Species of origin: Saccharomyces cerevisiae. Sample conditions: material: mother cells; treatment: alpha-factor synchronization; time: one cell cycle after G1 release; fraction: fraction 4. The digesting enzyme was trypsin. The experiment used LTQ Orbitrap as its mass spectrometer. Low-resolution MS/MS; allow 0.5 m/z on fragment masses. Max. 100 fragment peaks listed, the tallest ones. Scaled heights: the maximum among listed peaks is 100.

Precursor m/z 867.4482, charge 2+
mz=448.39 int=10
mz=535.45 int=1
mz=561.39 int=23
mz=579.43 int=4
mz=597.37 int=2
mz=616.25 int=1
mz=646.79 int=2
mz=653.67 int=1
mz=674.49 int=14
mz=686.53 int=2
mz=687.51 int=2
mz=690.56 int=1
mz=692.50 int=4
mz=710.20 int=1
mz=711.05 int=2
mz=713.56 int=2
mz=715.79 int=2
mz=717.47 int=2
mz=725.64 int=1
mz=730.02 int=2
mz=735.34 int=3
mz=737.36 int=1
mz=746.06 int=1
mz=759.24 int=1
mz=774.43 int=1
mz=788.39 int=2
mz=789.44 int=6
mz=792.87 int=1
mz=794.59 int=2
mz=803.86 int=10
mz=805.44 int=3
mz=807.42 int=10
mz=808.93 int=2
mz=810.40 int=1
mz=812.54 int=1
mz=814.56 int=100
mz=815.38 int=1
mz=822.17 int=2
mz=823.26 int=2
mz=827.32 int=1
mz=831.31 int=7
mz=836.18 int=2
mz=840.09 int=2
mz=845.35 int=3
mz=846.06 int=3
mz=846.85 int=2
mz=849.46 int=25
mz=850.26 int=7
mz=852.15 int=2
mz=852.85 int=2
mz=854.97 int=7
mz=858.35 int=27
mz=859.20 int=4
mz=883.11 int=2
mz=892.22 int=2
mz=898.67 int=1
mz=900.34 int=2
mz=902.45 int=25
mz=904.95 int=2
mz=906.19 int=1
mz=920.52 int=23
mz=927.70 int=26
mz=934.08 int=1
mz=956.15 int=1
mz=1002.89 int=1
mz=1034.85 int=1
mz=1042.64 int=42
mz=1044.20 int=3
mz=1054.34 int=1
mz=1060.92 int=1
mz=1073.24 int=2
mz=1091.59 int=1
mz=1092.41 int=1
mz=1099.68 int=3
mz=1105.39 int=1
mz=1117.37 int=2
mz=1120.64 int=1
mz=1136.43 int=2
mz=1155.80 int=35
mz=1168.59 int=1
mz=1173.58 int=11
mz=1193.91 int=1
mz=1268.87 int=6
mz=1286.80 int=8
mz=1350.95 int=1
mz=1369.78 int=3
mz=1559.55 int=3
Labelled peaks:
mz,ion
448.39,y4
814.56,y8
927.70,y9 +L
1042.64,y10 +D
1155.80,y11 +L
1369.78,y13 +TL
579.43,b5
692.50,b6 +L
807.42,b7 +D
920.52,b8 +L
1173.58,b11 +PGV
1286.80,b12 +L
674.49,b6-H2O
789.44,b7-H2O
902.45,b8-H2O
561.39,y5 or b5-H2O
858.35,prec-H2O^2
815.38,y8 M+1
Best candidate: C[Carbamidomethyl]GFTLLDLPGVLSGER - 99%
Elemental formula: C76H124N20O24S
Calculated monoisotopic mass: 1732.8818 Da
Backbone bonds with an ion: 7 of 15
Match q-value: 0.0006
Protein match: Peptide chain release factor 1, mitochondrial (MRF1, P30775)
Position in protein: 374-389
Taxon: Saccharomyces cerevisiae
Order not fixed by the main ion series: C1-F3, T4-L5, P9-V11, S13-R16